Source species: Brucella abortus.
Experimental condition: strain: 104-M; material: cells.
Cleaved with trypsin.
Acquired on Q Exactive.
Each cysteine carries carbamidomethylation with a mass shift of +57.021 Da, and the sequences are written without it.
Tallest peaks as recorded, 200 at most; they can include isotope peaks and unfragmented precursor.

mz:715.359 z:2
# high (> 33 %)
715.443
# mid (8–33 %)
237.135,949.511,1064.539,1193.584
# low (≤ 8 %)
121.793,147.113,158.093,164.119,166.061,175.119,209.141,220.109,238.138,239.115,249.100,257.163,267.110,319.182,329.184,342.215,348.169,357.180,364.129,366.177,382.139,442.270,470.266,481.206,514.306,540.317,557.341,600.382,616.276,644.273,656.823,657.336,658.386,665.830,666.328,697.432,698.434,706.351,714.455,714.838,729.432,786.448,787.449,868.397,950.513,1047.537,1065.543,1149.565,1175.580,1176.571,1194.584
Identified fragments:
158.093	y1-NH3
175.119	y1
209.141	a2
237.135	b2
238.138	b2 isotope
239.115	HE-CO internal
249.100	HE-H2O internal
267.110	HE internal
348.169	b3-H2O
366.177	b3
382.139	HED internal
481.206	b4
540.317	y5-NH3
557.341	y5
616.276	a5
644.273	b5
656.823	y12-H2O++
658.386	y6
665.830	y12++
666.328	y12++ isotope
706.351	p-H2O++
729.432	y7
786.448	y8
787.449	y8 isotope
949.511	y9
950.513	y9 isotope
1064.539	y10
1065.543	y10 isotope
1175.580	y11-H2O
1193.584	y11
1194.584	y11 isotope
Proposed peptide: VHEDYGATPATIR, 99%
Elemental formula: C62H96N18O21
Intensity explained: 47%
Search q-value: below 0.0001
Source protein: Urease subunit alpha 2 (ureC2, Q57CE8)
Protein positions: 224-236